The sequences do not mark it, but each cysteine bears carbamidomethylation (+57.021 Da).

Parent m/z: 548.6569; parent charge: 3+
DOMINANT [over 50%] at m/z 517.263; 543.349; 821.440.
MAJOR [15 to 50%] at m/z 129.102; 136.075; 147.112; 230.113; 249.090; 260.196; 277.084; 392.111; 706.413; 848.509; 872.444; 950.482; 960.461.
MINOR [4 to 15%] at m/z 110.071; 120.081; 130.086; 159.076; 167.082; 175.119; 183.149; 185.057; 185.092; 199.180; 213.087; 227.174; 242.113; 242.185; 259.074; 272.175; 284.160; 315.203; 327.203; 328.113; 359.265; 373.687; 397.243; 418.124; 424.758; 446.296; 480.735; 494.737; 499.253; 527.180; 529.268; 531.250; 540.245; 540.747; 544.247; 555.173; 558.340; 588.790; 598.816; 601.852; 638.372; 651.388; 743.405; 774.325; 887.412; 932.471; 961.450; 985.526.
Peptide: TGAIVSGPIPLPTHKR, 90%
Modified residues: none; Elemental formula: C74H126N22O20; Calculated monoisotopic mass: 1642.9519 Da; Precursor error: -1.8 ppm; Bond coverage: 8 of 15; Precursor neutral mass: 1642.949 Da; Cleavage: one end was not made by the enzyme; Residues whose order the peaks leave open: T1-G2, G7-I9, P10-L11, P12-K15
Assigned peaks: 175.119 y1 | 638.372 y5 | 848.509 y7 | 424.758 y7++ | 558.340 y10++ | 601.852 y11++ | 651.388 y12++ | 159.076 b2 | 230.113 b3 | 110.071 imm. H

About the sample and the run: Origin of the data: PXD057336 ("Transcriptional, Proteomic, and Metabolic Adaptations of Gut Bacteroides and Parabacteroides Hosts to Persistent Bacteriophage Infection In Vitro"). Cleaved with trypsin. The fragmentation method was HCD, and the measurements were made on Orbitrap Exploris 480.